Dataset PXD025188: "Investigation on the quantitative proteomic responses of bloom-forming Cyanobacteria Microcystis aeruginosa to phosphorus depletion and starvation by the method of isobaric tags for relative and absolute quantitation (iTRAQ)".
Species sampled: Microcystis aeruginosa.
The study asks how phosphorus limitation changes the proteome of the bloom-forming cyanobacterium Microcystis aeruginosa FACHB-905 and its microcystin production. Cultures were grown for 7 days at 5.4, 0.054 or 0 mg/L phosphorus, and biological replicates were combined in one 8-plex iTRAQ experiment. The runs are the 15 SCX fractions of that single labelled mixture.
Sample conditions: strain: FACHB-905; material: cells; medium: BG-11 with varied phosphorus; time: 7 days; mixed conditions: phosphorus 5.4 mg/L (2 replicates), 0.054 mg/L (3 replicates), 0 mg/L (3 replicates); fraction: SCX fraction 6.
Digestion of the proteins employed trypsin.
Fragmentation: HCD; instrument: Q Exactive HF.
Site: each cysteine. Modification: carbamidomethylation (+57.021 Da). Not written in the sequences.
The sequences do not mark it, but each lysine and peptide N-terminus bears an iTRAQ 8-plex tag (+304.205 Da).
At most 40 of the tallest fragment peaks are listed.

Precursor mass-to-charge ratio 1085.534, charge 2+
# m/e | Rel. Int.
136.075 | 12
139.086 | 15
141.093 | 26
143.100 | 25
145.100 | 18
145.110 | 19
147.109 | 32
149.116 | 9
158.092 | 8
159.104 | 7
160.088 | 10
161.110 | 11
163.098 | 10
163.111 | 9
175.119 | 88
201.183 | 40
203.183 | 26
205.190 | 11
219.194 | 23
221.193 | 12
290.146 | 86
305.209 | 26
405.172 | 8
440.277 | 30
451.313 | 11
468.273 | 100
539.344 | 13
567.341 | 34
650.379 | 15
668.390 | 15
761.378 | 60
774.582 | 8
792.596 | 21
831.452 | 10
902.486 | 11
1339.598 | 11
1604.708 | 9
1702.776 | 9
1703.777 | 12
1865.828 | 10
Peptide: YVTYATFSGDGSVLDDR 0.99
Explained intensity: 60%
Backbone bonds with an ion: 9 of 16
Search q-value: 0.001
Source protein: Phycocyanin beta subunit (cpcB1, B0JHB5)
Position in protein: 92-108
Measured neutral mass: 2169.053 Da
Order not fixed by the main ion series: T6-D10, G11-L14
Peak labels: 468.27 -> b1; 175.12 -> y1; 290.15 -> y2; 761.38 -> y7; 567.34 -> b2; 440.28 -> a1; 305.21 -> intact tag; 668.39 -> b3; 650.38 -> b3-H2O; 539.34 -> a2; 1703.78 -> y16 isotope; 136.08 -> imm. Y; 1339.60 -> y13; 902.49 -> b5; 831.45 -> b4; 1702.78 -> y16; 158.09 -> y1-NH3; 405.17 -> y3